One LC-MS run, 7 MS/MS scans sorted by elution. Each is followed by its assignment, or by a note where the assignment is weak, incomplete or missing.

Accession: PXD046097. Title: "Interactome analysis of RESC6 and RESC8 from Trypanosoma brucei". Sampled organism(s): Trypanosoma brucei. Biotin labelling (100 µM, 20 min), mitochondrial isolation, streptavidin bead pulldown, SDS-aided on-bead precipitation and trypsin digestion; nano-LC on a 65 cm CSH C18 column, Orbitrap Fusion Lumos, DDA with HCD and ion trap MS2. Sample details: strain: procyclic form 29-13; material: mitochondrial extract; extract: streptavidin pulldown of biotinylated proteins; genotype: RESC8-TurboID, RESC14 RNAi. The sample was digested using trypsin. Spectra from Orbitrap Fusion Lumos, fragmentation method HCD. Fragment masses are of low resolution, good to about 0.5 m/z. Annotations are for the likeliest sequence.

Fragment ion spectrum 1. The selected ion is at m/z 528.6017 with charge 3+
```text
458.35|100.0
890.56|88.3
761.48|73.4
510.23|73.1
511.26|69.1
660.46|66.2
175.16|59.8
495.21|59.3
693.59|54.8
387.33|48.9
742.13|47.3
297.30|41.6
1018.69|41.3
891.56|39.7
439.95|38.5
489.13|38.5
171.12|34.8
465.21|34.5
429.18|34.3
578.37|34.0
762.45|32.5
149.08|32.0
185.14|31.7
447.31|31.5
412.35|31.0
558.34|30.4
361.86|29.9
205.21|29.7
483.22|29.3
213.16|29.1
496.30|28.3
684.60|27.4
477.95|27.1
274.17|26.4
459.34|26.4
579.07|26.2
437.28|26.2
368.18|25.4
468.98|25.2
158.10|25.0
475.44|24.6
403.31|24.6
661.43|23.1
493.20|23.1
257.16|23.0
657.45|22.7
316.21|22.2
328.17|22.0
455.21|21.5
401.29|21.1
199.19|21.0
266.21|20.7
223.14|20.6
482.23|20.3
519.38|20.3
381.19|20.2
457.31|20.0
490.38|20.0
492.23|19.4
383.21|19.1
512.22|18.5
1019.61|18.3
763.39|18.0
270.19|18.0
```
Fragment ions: 458.35 is y4; 890.56 is y8; 761.48 is y7; 510.23 is y9 2+; 660.46 is y6; 175.16 is y1; 495.21 is y13 3+; 693.59 is y12 2+; 387.33 is y3; 742.13 is y13 2+; 1018.69 is y9; 891.56 is y8 iso1; 171.12 is a2; 429.18 is b4; 578.37 is y10 2+; 762.45 is y7 iso1; 412.35 is b7 2+; 274.17 is y2; 459.34 is y4 iso1; 158.10 is y1-NH3; 403.31 is b7-H2O 2+; 661.43 is y6 iso1; 257.16 is y2-NH3; 199.19 is b2; 519.38 is b9-H2O 2+; 381.19 is y7 2+; 1019.61 is y9 iso1
Sequence: TPDDHKETMAALVR - high, 99%
Mass error: +3.7 ppm
Organism: Trypanosoma brucei
Order taken from the database: M9-A10

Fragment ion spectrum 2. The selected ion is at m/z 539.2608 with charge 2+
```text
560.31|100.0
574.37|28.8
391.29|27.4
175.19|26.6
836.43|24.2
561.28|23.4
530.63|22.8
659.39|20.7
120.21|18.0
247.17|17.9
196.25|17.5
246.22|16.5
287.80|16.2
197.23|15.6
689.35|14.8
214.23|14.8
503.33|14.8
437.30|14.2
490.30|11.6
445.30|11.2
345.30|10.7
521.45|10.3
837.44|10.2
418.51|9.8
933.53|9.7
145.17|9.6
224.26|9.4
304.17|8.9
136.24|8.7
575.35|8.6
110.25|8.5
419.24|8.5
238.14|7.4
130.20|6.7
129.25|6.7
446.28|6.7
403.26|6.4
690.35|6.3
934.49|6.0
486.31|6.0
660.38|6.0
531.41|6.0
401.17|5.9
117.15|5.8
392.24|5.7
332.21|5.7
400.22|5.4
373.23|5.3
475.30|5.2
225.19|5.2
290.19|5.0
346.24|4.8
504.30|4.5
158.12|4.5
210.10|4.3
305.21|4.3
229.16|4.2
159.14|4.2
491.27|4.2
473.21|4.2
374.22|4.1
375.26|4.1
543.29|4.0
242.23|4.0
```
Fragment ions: 574.37 is y4; 175.19 is y1; 836.43 is y6; 530.63 is p-H2O 2+; 120.21 is imm. F; 287.80 is y4 2+; 689.35 is y5; 214.23 is a2; 437.30 is y3; 345.30 is y5 2+; 837.44 is y6 iso1; 224.26 is b2-H2O; 575.35 is y4 iso1; 110.25 is imm. H; 690.35 is y5 iso1; 486.31 is b4-H2O; 475.30 is y7 2+; 290.19 is y2; 504.30 is b4; 158.12 is y1-NH3; 242.23 is b2
Sequence: QLFDHFDR - high, 98%
Mass error: +2.9 ppm
Organism: Trypanosoma brucei
Order taken from the database: none

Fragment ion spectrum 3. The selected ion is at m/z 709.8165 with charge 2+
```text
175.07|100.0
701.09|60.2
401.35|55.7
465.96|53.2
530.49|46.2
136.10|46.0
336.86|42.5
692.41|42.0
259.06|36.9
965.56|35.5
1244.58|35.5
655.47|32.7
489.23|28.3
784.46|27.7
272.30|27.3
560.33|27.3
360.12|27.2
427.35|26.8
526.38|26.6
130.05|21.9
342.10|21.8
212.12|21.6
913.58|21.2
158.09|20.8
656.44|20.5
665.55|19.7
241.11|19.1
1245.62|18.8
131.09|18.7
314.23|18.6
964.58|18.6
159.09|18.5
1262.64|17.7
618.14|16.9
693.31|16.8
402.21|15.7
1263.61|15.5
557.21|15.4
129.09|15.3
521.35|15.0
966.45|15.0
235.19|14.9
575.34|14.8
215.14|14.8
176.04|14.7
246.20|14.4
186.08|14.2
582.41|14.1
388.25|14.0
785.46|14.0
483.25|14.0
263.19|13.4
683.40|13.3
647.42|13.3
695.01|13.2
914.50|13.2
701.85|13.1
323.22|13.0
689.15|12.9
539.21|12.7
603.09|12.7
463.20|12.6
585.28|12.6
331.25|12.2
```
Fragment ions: no ion series assigned
Sequence: not identified

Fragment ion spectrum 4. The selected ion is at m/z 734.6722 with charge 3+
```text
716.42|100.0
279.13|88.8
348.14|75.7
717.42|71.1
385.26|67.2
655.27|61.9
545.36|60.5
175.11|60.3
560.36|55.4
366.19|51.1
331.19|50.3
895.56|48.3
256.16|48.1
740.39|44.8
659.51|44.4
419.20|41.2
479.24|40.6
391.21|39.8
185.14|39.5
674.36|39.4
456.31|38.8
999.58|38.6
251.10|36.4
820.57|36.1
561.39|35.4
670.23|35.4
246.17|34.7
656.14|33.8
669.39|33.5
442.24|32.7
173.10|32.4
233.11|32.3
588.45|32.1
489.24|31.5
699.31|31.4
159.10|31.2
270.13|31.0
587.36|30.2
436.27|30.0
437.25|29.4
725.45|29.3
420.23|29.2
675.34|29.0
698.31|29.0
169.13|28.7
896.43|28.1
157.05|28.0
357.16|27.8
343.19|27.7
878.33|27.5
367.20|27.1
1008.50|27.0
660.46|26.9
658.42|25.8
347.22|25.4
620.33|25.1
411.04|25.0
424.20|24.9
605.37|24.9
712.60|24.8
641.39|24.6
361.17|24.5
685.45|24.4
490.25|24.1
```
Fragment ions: no ion series assigned
Sequence: unidentified

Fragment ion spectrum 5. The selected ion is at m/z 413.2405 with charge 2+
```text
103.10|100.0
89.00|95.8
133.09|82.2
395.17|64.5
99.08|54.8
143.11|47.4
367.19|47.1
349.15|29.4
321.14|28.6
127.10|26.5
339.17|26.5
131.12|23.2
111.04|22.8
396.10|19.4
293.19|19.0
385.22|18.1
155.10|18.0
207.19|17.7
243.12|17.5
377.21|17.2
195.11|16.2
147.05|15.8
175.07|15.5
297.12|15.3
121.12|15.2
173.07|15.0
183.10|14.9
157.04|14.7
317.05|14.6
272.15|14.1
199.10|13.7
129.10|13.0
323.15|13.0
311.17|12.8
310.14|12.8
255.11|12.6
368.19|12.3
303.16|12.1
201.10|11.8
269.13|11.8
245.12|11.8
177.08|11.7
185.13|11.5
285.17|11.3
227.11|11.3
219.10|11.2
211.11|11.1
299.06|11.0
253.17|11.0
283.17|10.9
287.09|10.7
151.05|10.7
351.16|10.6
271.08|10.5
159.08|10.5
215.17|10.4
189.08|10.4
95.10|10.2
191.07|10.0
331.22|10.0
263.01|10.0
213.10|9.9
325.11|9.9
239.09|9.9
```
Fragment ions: no ion series assigned
Sequence: unknown

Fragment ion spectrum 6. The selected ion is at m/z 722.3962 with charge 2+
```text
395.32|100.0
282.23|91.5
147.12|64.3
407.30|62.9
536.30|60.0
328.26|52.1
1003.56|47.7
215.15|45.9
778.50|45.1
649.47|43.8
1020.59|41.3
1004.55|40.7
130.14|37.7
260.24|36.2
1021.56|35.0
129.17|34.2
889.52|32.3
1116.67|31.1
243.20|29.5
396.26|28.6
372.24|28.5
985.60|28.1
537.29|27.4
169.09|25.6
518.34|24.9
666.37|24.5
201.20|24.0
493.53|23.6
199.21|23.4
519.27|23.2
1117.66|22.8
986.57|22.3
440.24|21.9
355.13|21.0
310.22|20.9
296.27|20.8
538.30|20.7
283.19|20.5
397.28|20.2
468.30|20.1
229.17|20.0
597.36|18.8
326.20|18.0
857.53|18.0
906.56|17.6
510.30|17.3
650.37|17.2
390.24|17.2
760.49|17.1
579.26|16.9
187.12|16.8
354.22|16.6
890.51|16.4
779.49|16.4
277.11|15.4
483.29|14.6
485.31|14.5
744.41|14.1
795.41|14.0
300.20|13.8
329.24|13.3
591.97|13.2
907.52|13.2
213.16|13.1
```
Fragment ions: no ion series assigned
Sequence: not identified

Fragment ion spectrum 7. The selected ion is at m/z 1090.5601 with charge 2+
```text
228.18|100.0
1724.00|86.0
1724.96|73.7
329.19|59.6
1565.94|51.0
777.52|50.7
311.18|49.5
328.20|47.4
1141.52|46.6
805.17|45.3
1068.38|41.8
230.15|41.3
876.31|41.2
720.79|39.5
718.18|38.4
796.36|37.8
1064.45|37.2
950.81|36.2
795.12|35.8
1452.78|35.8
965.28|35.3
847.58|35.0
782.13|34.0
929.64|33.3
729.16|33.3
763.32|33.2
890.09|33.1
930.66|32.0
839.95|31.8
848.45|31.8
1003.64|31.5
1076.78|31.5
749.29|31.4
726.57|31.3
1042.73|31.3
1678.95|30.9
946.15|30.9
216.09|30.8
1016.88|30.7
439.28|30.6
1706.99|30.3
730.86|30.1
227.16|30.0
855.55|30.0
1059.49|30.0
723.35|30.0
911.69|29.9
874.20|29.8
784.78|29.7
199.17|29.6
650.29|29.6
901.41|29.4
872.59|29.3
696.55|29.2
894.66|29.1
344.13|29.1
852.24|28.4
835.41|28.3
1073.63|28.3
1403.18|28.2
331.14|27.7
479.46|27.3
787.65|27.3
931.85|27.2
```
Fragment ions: no ion series assigned
Sequence: unassigned